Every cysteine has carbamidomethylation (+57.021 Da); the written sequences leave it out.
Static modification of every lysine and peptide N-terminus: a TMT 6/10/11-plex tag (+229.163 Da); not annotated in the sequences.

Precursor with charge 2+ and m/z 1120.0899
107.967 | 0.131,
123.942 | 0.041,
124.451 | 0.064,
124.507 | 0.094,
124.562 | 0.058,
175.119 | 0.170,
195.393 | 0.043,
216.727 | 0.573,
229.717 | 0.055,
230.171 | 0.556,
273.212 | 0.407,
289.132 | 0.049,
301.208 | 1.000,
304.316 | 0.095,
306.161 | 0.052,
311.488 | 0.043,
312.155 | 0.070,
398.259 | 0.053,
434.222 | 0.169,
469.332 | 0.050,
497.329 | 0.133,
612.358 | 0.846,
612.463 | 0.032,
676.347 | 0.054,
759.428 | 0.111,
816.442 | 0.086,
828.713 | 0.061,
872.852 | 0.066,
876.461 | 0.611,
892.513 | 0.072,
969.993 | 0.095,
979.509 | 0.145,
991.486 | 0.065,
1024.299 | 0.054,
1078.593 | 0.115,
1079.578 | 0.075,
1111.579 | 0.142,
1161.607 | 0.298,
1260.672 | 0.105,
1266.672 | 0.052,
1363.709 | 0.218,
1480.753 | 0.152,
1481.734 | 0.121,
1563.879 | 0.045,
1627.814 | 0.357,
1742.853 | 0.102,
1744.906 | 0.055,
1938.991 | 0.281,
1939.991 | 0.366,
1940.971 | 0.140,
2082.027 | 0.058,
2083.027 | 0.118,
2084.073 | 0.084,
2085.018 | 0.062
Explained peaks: 175.12 (y1 +R), 306.16 (y2 +M), 434.22 (y3 +Q), 676.35 (y5 +LE), 876.46 (y7 +SI), 991.49 (y8 +D), 1161.61 (y10 +GI), 1260.67 (y11 +V), 1480.75 (y13 +GY), 1627.81 (y14 +F), 1742.85 (y15 +D), 1938.99 (y17 +PV), 969.99 (y17 2+), 301.21 (b1 +A), 398.26 (b2 +P), 497.33 (b3 +V), 612.36 (b4 +D), 759.43 (b5 +F), 816.44 (b6 +G), 979.51 (b7 +Y), 1078.59 (b8 +V), 1363.71 (b11 +GID), 289.13 (y2-NH3), 273.21 (a1), 469.33 (a3), 1111.58 (precursor-NH3 2+), 312.16 (PVD internal), 230.17 (intact tag), 1939.99 (y17 iso1)
Best hit: APVDFGYVGIDSILEQMR [0.99]
Modified residues: only the fixed ones; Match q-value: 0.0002; Precursor neutral mass: 2238.165 Da; Order not fixed by the main ion series: G9-I10, S12-I13, L14-E15

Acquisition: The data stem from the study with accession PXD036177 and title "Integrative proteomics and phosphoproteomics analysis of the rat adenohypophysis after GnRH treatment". Organism(s): Rattus norvegicus. Sample conditions: material: adenohypophysis; multiplexed conditions: negative control and GnRH (gonadorelin) treated. The digesting enzyme was trypsin. Fragmentation was carried out by HCD, with Q Exactive HF as the instrument.